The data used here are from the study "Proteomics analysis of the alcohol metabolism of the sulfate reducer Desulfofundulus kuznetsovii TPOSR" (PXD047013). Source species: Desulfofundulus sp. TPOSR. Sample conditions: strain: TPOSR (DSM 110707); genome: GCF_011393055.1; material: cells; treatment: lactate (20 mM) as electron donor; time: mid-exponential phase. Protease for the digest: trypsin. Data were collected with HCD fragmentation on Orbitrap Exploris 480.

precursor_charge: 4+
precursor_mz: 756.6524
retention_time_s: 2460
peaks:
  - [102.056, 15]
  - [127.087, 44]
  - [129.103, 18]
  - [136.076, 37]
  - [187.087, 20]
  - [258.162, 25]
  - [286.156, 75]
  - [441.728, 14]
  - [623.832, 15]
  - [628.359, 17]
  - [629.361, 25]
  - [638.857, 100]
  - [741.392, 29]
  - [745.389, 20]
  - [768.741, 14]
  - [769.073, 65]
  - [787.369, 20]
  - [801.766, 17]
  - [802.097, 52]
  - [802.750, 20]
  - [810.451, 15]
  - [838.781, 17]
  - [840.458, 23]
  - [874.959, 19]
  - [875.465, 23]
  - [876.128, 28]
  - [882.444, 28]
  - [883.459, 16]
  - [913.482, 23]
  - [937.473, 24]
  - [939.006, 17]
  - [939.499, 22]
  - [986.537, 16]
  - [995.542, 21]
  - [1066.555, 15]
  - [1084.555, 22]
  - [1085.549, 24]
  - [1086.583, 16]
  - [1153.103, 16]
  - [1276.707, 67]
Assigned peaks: y7 (745.39), y8 +H (882.44), y8++ (441.73), y9 +L (995.54), y10 +A (1066.56), y12 +PL (1276.71), y12++ (638.86), y26+++ (913.48), b2 +VW (286.16), b9-H2O (1085.55), a2 (258.16), imm. E (102.06), imm. Y (136.08)
Match: VWINVDRYGNTSAASIPLALHEALEAGR - tentative
Neutral mass: 3022.580 Da